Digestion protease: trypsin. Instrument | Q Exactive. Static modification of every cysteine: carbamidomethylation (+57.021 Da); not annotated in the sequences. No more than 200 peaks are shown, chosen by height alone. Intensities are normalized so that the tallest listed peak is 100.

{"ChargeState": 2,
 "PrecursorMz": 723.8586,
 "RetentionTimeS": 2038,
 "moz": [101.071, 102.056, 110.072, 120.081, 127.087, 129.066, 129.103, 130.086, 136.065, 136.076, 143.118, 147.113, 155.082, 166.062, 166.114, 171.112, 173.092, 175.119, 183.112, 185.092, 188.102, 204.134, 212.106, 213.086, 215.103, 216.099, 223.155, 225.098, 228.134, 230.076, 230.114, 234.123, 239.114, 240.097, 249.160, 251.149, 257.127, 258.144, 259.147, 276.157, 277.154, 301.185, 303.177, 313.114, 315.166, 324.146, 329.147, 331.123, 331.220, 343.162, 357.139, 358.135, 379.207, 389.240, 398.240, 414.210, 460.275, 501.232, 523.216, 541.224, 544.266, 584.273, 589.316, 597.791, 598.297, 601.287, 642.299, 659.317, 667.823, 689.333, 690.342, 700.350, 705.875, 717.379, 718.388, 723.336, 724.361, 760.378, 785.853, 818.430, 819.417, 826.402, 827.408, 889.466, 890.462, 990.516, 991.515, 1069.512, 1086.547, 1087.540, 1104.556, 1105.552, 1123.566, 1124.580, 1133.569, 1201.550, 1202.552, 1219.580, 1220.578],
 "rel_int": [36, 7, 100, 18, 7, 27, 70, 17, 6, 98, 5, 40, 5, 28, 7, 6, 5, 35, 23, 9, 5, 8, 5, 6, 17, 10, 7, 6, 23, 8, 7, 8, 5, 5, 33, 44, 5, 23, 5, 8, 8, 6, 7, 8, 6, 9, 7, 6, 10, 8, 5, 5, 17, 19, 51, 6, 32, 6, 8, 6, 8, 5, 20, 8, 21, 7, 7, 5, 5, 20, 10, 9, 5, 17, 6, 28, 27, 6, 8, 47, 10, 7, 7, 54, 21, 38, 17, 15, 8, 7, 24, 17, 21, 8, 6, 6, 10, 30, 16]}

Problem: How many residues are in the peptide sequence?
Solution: It has 14 residues.

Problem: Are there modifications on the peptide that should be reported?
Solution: No.

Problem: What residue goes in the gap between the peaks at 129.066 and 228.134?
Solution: The gap equals 99.068 and corresponds to valine (V), which has a residue mass of 99.068.

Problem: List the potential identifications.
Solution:
1. GAVDNTATQEALEK (prob. 99%)

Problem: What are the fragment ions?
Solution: 101.071 a2, 102.056 immonium E, 129.066 b2, 129.103 y1-H2O, 130.086 y1-NH3, 147.113 y1, 228.134 b3, 258.144 y2-H2O, 259.147 y2-H2O iso1, 276.157 y2, 313.114 int DNT-H2O, 315.166 a4, 329.147 int VDN, 331.123 int DNT, 343.162 b4, 389.240 y3, 460.275 y4, 541.224 b6-NH3, 544.266 y10-NH3++, 589.316 y5, 601.287 y11-H2O++, 700.350 y6-NH3, 717.379 y6, 718.388 y6 iso1, 818.430 y7, 889.466 y8, 890.462 y8 iso1, 990.516 y9, 991.515 y9 iso1, 1086.547 y10-H2O, 1104.556 y10, 1105.552 y10 iso1, 1202.552 y11-NH3, 1219.580 y11, 1220.578 y11 iso1

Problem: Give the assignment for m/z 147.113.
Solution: The signal at m/z 147.113 is annotated y1: the last residue (K), charge 1+.

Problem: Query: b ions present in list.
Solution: b2, b3 and b4.

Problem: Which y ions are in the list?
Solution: y1, y2, y3, y4, y5, y6, y7, y8, y9, y10 and y11.

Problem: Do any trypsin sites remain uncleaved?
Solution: No site was missed.